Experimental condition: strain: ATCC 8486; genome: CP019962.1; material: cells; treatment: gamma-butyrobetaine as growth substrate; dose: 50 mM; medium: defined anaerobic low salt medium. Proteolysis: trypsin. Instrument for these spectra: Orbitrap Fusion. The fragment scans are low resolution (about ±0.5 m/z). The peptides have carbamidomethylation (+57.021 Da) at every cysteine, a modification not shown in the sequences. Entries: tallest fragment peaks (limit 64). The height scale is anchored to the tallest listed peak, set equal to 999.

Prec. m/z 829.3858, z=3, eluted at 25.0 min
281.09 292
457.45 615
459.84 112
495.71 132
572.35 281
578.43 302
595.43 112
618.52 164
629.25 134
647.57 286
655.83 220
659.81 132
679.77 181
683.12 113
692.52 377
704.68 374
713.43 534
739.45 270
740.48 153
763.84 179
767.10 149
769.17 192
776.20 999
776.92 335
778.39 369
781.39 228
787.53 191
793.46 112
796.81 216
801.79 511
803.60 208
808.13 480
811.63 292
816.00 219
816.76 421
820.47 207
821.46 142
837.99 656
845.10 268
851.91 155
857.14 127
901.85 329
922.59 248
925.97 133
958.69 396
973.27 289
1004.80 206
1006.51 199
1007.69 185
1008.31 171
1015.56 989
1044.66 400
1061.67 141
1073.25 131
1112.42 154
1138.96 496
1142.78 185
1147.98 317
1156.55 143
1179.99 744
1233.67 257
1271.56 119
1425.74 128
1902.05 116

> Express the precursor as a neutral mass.
Neutral mass: 2485.136 Da; formula: (m/z − 1.00728) × 3.

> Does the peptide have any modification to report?
Yes, it carries oxidation on M15.

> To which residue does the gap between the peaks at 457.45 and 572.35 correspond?
The residue mass of aspartate (D) is 115.03, which matches the gap of 114.90.

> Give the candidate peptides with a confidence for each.
KGYMTTVHAYTGDQM[Oxidation]TLDGPQR (99%)

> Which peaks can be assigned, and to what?
y4: 457.45
b8^2: 459.84
b9^2: 495.71
y5: 572.35
b11-18^2: 618.52
b12^2: 655.83
b13^2 or y19^3: 713.43
b7: 781.39
b16^2: 901.85
b18-18^2: 1006.51
b18^2: 1015.56
y9: 1061.67
b21^2: 1156.55
y21^2: 1179.99
y11: 1233.67
b13: 1425.74

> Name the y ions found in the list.
y4, y5, y9, y11 and y21.

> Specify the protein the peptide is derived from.
Glyceraldehyde-3-phosphate dehydrogenase (gap, A0AAC9QQJ1), residues 173 to 194.

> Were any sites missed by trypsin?
Number missed: 1, directly after K1.